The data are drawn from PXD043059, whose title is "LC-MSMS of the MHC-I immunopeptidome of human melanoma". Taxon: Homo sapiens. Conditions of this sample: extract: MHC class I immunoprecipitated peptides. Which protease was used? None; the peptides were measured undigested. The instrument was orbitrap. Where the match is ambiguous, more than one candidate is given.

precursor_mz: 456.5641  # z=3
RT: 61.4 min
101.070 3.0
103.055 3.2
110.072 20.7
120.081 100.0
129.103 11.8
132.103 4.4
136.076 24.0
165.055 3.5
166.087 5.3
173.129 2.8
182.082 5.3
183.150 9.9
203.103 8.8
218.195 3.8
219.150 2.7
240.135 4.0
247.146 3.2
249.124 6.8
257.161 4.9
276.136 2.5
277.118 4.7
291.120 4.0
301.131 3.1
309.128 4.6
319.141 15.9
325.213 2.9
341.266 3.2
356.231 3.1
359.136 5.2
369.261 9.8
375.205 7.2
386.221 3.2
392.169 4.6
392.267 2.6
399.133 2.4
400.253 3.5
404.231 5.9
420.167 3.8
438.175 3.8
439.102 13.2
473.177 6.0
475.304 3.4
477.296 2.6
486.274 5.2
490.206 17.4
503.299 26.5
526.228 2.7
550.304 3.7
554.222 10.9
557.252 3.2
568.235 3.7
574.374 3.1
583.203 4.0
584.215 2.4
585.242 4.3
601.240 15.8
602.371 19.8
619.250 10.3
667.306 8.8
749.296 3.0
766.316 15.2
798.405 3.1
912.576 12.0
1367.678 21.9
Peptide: KQFVVFEGNHY - 0.99
Mods: none; Chemical formula: C65H90N16O17; Intensity explained: 67%; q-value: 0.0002; Protein: Dolichyl-diphosphooligosaccharide--protein glycosyltransferase subunit 1 (RPN1, P04843); Neutral mass: 1366.670 Da; Order not shown by the fragments: K1-Q2, G8-N9
Peaks accounted for:
m/z 101.070: immonium Q
m/z 110.072: immonium H
m/z 120.081: immonium F
m/z 136.076: immonium Y
m/z 182.082: y1
m/z 219.150: FV-28 internal
m/z 240.135: b2-17
m/z 247.146: FV internal
m/z 249.124: FE-28 internal
m/z 257.161: b2
m/z 276.136: QF internal
m/z 277.118: FE internal
m/z 301.131: y2-18
m/z 319.141: y2
m/z 375.205: QFV internal
m/z 386.221: b3-18
m/z 404.231: b3
m/z 438.175: EGNH internal
m/z 473.177: y4-17
m/z 475.304: a4
m/z 486.274: b4-17
m/z 490.206: y4
m/z 503.299: b4
m/z 574.374: a5
m/z 601.240: y5-18
m/z 602.371: b5
m/z 619.250: y5
m/z 749.296: y6-17
m/z 766.316: y6
m/z 1367.678: precursor